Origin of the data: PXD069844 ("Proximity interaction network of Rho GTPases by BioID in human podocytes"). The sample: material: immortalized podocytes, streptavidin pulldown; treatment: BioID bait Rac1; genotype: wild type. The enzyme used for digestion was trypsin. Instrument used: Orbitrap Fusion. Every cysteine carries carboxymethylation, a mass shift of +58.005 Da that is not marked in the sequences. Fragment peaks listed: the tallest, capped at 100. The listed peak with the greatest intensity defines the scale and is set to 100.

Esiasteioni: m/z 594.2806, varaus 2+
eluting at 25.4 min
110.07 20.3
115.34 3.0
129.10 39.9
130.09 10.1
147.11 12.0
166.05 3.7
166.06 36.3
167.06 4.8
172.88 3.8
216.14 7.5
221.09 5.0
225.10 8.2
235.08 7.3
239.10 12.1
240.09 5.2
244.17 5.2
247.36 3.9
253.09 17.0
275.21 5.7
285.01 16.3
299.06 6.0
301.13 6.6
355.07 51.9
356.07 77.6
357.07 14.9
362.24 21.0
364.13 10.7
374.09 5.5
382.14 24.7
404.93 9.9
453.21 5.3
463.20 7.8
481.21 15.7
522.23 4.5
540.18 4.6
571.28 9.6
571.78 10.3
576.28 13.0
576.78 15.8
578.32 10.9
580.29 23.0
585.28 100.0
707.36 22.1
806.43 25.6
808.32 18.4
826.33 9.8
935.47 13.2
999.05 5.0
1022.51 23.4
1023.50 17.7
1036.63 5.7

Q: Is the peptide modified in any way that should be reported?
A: Yes, this peptide has formylation on the N-terminus.

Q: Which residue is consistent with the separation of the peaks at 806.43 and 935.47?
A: Observed difference: 129.04. Matching residue: glutamate (E). Residue mass: 129.04.

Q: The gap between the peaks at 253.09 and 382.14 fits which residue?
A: They sit 129.05 apart, and that matches glutamate (E) (residue mass 129.04).

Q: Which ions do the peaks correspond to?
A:
585.28	prec-H2O++
129.10	y1-H2O
166.06	b1
806.43	y7
382.14	b3
1022.51	y9
707.36	y6
362.24	y3
110.07	Imm-H
808.32	b7-H2O
253.09	b2
481.21	b4
935.47	y8
147.11	y1
578.32	y5
364.13	b3-H2O
130.09	y1-NH3
826.33	b7
225.10	a2
463.20	b4-H2O
216.14	internal-SK
235.08	b2-H2O
275.21	y2
453.21	a4

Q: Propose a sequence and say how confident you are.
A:
* [Formyl]-HSEVETDSKK | very likely

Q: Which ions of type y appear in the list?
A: y1, y2, y3, y5, y6, y7, y8 and y9.